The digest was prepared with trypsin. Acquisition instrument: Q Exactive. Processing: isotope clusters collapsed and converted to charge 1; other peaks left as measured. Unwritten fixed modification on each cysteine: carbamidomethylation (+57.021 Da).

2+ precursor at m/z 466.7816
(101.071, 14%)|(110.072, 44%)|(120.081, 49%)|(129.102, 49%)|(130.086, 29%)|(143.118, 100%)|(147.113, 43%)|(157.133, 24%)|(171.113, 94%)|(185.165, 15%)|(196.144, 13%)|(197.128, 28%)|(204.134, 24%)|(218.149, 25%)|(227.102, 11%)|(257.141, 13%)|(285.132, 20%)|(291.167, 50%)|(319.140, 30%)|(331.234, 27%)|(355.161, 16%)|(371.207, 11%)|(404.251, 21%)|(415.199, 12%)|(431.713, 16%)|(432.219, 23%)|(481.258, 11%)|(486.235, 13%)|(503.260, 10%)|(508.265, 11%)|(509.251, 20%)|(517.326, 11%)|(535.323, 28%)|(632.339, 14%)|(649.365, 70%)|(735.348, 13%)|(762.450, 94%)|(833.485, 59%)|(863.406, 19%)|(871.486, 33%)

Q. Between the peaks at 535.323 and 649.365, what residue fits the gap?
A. The two peaks differ by 114.042; this matches asparagine (N), residue mass 114.043.

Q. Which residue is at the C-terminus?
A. K, lysine.

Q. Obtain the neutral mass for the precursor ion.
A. Multiplying (m/z − 1.00728) by 2 gives a neutral mass of 931.549 Da.

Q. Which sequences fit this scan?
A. VALNGFLAK
Reliability: 99%
Alternative assignments: none in contention

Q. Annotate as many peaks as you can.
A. 147.113 y1, 218.149 y2, 331.234 y3, 535.323 y5, 649.365 y6, 762.450 y7, 833.485 y8, 171.113 b2, 129.102 y1-18, 130.086 y1-17, 632.339 y6-17, 143.118 a2, 319.140 int. NGF, 120.081 imm. F

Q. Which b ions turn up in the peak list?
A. b2.

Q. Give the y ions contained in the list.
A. y1, y2, y3, y5, y6, y7 and y8.